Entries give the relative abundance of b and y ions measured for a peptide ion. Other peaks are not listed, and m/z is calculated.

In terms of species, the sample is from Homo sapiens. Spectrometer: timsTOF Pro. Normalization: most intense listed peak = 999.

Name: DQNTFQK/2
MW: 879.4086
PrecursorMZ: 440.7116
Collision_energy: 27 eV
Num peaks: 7
244.093 456 b(2)
422.240 827 y(3)
459.183 698 b(4)
523.287 982 y(4)
637.330 344 y(5)
734.310 456 b(6)
765.389 999 y(6)

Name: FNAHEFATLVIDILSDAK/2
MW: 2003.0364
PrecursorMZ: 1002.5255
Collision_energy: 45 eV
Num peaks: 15
470.215 787 b(4)
533.293 462 y(5)
599.257 477 b(5)
746.326 416 b(6)
761.404 454 y(7)
817.363 469 b(7)
918.410 515 b(8)
973.556 643 y(9)
1031.495 303 b(9)
1130.563 999 b(10)
1187.688 469 y(11)
1258.725 484 y(12)
1358.674 522 b(12)
1405.794 318 y(13)
1534.836 492 y(14)

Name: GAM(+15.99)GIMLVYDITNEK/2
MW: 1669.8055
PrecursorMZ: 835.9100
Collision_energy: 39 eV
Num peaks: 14
333.123 497 b(4)
390.198 514 y(3)
446.207 380 b(5)
491.246 543 y(4)
577.247 362 b(6)
604.330 380 y(5)
690.331 415 b(7)
719.357 543 y(6)
789.400 999 b(8)
882.420 567 y(7)
952.463 549 b(9)
981.489 456 y(8)
1094.573 129 y(9)
1225.613 310 y(10)

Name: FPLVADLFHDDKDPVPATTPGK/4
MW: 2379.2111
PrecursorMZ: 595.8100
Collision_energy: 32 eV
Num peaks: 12
301.187 536 y(3)
358.213 595 b(3)
402.235 338 y(4)
457.281 382 b(4)
528.318 330 b(5)
574.320 830 y(6)
671.372 661 y(7)
739.368 999 y(14)^2
757.370 727 b(13)^2
855.430 654 b(15)^2
962.476 543 y(18)^2
1068.552 66 y(20)^2

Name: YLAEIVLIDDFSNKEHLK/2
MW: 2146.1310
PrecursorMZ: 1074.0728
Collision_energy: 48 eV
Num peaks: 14
348.192 661 b(3)
397.256 452 y(3)
477.234 702 b(4)
590.318 999 b(5)
654.393 641 y(5)
689.387 290 b(6)
802.471 344 b(7)
915.555 236 b(8)
1002.537 594 y(8)
1030.582 344 b(9)
1117.564 797 y(9)
1232.591 405 y(10)
1345.675 513 y(11)
1458.759 338 y(12)

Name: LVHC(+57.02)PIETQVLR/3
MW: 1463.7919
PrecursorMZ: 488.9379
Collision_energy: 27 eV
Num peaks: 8
387.271 683 y(3)
510.249 571 b(4)
515.330 556 y(4)
616.378 856 y(5)
720.386 601 b(6)
745.420 999 y(6)
849.429 533 b(7)
955.557 443 y(8)

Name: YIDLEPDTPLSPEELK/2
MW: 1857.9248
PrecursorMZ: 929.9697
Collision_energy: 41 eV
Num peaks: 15
389.239 359 y(3)
392.182 317 b(3)
505.266 999 b(4)
615.335 253 y(5)
634.308 411 b(5)
702.367 141 y(6)
731.361 400 b(6)
912.504 441 y(8)
947.436 388 b(8)
1013.551 447 y(9)
1128.578 253 y(10)
1157.573 229 b(10)
1225.631 429 y(11)
1244.604 335 b(11)
1582.785 488 y(14)

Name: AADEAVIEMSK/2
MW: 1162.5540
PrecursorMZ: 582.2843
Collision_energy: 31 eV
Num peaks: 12
258.108 493 b(3)
365.185 541 y(3)
387.151 478 b(4)
458.188 538 b(5)
494.228 586 y(4)
557.257 357 b(6)
607.312 967 y(5)
706.380 574 y(6)
777.417 999 y(7)
906.460 193 y(8)
1021.487 606 y(9)
1092.524 180 y(10)

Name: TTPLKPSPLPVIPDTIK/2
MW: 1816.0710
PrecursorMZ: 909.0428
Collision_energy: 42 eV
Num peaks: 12
361.245 619 y(3)
476.271 387 y(4)
541.334 169 b(5)
573.324 999 y(5)
638.387 549 b(6)
686.408 457 y(6)
725.419 746 b(7)
882.529 352 y(8)
1092.666 436 y(10)
1131.677 457 b(11)
1244.761 169 b(12)
1276.751 788 y(12)

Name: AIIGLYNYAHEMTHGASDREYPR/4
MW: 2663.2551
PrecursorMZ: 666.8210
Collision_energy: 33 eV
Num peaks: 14
360.693 513 y(5)^2
435.235 903 y(3)
468.318 684 b(5)
564.278 595 y(4)
594.281 561 y(10)^2
644.805 547 y(11)^2
710.325 575 y(12)^2
720.379 404 y(5)
774.847 705 y(13)^2
835.406 246 y(6)
843.376 999 y(14)^2
878.895 363 y(15)^2
960.426 417 y(16)^2
1017.448 424 y(17)^2